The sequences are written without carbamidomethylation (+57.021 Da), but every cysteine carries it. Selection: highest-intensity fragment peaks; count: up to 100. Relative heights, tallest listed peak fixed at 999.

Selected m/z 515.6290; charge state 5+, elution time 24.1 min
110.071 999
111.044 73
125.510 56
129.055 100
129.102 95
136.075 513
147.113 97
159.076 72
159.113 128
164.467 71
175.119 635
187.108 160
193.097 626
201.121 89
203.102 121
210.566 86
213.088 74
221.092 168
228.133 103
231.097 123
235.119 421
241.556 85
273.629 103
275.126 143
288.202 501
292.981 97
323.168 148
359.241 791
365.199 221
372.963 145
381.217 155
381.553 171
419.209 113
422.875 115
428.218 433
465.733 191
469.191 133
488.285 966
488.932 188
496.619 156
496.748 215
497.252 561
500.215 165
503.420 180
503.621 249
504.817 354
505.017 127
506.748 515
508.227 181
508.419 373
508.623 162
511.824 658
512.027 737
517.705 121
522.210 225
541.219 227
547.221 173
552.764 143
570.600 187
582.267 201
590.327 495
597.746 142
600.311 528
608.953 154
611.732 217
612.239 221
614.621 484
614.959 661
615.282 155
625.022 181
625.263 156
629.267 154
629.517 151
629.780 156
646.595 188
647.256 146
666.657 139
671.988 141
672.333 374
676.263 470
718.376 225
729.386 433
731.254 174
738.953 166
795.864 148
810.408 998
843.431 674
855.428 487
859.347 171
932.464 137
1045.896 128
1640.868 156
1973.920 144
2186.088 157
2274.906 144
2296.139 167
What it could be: {"N[Deamidated]RVDSCPHQEETQHHTEEALR": 0.45, "NRVDSCPHQEETQ[Deamidated]HHTEEALR": 0.15, "NRVDSCPHQEETQHHTEEALR with an M+1 precursor": 0.15, "NRVDSCPHQ[Deamidated]EETQHHTEEALR": 0.10}
Source protein: Rho GTPase-activating protein 19 (ARHGAP19, Q14CB8) | Observed mass: 2573.109 Da
Peak annotations, taking the likeliest candidate:
  110.071 H immonium
  175.119 y1
  288.202 y2
  359.241 y3
  419.209 y7-H2O++
  428.218 y7++
  488.285 y4
  496.748 y8++
  512.027 precursor-H2O^5
  582.267 y14+++
  614.621 y15+++
  614.959 y15+++ 13C
  718.376 y6
  795.864 y13-NH3++
  855.428 y7

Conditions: Derived from Homo sapiens. Digestion: trypsin. Peptides were fragmented with HCD.